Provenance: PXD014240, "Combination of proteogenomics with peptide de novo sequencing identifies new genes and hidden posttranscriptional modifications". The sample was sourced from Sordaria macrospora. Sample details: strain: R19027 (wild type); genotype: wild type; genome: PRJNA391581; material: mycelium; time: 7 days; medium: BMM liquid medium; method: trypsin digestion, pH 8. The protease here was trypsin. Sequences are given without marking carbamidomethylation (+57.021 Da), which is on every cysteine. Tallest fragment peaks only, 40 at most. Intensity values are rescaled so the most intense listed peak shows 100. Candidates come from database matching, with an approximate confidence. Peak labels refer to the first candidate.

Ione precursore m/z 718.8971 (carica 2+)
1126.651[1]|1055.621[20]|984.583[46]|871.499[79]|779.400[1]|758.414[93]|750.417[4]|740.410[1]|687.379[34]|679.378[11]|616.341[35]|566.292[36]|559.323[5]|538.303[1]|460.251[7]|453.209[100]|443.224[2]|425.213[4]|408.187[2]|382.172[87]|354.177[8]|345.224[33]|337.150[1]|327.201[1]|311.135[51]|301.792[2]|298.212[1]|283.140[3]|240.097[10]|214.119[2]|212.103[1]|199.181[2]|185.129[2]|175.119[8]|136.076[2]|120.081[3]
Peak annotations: 175.119 y1 +R, 345.224 y3 +GL, 460.251 y4 +D, 559.323 y5 +V, 616.341 y6 +G, 687.379 y7 +A, 758.414 y8 +A, 871.499 y9 +I, 984.583 y10 +L, 1055.621 y11 +A, 1126.651 y12 +A, 240.097 b2 +[-18.0106]-EQ, 311.135 b3 +A, 382.172 b4 +A, 453.209 b5 +A, 566.292 b6 +L, 679.378 b7 +I, 750.417 b8 +A, 443.224 y4-NH3, 740.410 y8-H2O, 212.103 a2, 283.140 a3, 354.177 a4, 425.213 a5, 185.129 AL internal, 214.119 AAA internal, 298.212 ALI internal, 327.201 AAAL internal
Likeliest peptide: [-18.0106]-EQAAALIAAGVDGLR (prob. 0.75)
Precursor neutral mass: 1435.780 Da